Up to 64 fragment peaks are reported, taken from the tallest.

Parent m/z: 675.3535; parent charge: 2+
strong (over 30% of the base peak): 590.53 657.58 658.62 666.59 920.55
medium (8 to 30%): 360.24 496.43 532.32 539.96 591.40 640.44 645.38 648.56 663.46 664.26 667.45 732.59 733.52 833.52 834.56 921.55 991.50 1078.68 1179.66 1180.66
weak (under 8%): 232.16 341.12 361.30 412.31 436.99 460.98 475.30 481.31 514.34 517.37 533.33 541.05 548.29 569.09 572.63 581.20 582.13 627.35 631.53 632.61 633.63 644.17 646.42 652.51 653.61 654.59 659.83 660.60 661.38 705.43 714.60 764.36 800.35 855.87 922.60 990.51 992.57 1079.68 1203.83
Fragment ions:
360.24 y3 +GRK
475.30 y4 +D
532.32 y5 +G
645.38 y6 +L
732.59 y7 +S
833.52 y8 +T
920.55 y9 +S
460.98 y9^2+
991.50 y10 +A
496.43 y10^2+
1078.68 y11 +S
539.96 y11^2+
1179.66 y12 +T
590.53 y12^2+
517.37 b6
705.43 b8 +TS
990.51 b11 +LGD
1203.83 b13 +GR
514.34 y5-18
627.35 y6-18
341.12 b4-18
412.31 b5-18
800.35 b9-18
666.59 p-18^2+
361.30 y3 iso1
533.33 y5 iso1
646.42 y6 iso1
733.52 y7 iso1
834.56 y8 iso1
921.55 y9 iso1
992.57 y10 iso1
1079.68 y11 iso1
1180.66 y12 iso1
Plausible peptides:
1. AVTSASTSLGDGRK (99%)
Modifications: none; Chemical formula: C54H96N18O22; Theoretical neutral mass: 1348.6947 Da; Bonds covered: 11 of 13; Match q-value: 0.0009; Precursor neutral mass: 1348.692 Da

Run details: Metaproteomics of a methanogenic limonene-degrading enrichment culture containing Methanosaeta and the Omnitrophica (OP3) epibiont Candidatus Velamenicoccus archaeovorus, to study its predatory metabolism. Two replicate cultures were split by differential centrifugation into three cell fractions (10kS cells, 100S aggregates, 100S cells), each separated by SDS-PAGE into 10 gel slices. Sample details: run type: fraction series; organism: Methanosaeta and Candidatus Velamenicoccus archaeovorus (enrichment culture); material: cells; medium: methanogenic medium with limonene as carbon source; extract: 10 000 S pellet (10kS cells); fraction: gel slice 01. Proteolytic enzyme: trypsin. Peptides were fragmented with CID and the spectra were recorded on LTQ Orbitrap Velos. Fragment m/z values are accurate only to about 0.5.